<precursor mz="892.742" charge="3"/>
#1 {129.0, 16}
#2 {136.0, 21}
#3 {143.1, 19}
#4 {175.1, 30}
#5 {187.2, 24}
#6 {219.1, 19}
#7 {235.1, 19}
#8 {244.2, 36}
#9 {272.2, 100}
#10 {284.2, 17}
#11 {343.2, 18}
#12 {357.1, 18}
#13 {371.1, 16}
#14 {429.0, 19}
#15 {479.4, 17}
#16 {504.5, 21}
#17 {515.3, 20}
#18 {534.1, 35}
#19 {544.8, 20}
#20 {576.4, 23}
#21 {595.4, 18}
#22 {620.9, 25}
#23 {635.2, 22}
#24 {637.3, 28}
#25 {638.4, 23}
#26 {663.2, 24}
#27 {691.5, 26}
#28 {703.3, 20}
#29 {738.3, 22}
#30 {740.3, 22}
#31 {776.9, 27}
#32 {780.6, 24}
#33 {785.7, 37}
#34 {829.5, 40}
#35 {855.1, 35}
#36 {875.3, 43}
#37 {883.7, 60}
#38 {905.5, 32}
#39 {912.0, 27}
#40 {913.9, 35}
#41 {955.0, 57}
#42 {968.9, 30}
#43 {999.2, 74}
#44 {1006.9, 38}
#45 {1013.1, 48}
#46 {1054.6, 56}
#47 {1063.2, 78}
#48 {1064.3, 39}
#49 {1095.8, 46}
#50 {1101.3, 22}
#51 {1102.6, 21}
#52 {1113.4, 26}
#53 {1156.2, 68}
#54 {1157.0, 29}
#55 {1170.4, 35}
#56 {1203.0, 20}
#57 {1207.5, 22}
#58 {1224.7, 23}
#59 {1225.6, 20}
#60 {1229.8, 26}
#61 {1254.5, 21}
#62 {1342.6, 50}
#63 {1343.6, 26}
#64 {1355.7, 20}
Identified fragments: 1063.2 (y18²⁺) | 999.2 (y17²⁺) | 1156.2 (y20²⁺) | 1342.6 (y11) | 534.1 (b5-H2O or b10²⁺) | 175.1 (y1) | 637.3 (y16³⁺) | 912.0 (y15²⁺) | 1229.8 (y21²⁺) | 1343.6 (y11 isotope) | 740.3 (y12²⁺) | 136.0 (Imm-Y) | 219.1 (b2)
Interpretation: SMM(+15.99)SVQSSLVMHPIYTYGSEEQR
Posterior probability: 70%
Alternative assignments: SM(+15.99)MSVQSSLVMHPIYTYGSEEQR [20%]
The site of the modification is ambiguous.
Source protein: Glutaryl-CoA dehydrogenase, mitochondrial (Gcdh, Q60759); Position in protein: 139-161; Organism: Mus musculus; Measured neutral mass: 2675.204 Da

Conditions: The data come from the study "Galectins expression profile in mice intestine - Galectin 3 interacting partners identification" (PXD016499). Taxonomy: Mus musculus. Recorded for this sample: strain: C57BL/6; material: jejunum enterocytes. Enzyme used for proteolysis: trypsin. Fragmentation was carried out by HCD. Fragment m/z values are accurate only to about 0.5.